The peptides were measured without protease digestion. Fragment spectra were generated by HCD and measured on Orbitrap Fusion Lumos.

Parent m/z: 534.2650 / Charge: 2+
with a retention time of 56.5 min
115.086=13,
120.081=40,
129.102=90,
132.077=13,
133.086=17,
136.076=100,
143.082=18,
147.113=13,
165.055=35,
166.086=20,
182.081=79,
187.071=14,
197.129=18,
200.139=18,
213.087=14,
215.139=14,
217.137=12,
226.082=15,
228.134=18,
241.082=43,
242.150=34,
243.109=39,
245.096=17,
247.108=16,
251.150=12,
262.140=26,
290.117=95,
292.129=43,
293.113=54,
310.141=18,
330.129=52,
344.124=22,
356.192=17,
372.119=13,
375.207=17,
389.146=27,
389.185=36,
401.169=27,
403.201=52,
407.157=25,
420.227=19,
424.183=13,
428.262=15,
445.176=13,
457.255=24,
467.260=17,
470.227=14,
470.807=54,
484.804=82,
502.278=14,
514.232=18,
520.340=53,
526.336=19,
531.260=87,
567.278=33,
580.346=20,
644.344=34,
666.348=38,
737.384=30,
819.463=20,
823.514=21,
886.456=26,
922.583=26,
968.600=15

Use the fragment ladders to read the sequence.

The precursor ion at m/z 534.2650 carries charge 2+, so its neutral mass is 1066.515 Da.

The y series goes from the C-terminus, and its starting value is water plus a proton (19.018):
y1 182.081: +163.063 = Y
y2 310.141: +128.060 = Q
y3 424.183: +114.042 = N
From: last y ion; to: whole peptide (MH+); difference: 643.34 = a gap, left open

b series, N-terminal residue first, counted from a proton (1.007):
b2 143.082: +142.075 = tentatively A + A
b3 290.117: +147.035 = M(+15.99)
b4 403.201: +113.084 = L/I
b5 531.260: +128.059 = Q
b6 644.344: +113.084 = L/I
MH+ - H2O - last b ion: 405.17 = a gap, left open

Partial sequence: (142.075 Da)M[+15.9949]LQLNQY. Leu and Ile weigh the same, so both are written L.

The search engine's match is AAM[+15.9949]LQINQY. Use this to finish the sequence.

142.075: AA, 142.074 by calculation
Peptide mass: 1066.512 Da (calculated).

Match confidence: 0.99
Assignments:
136.076  imm(Y)
290.117  b3
531.260  b5
182.081  y1
293.113  y2-NH3
403.201  b4
292.129  y2-H2O
389.185  internal M[+15.9949]LQ
644.344  b6
407.157  y3-NH3
580.346  b6-CH4SO
310.141  y2
143.082  b2
514.232  b5-NH3
375.207  a4
467.260  b5-CH4SO
356.192  internal QIN
115.086  a2
424.183  y3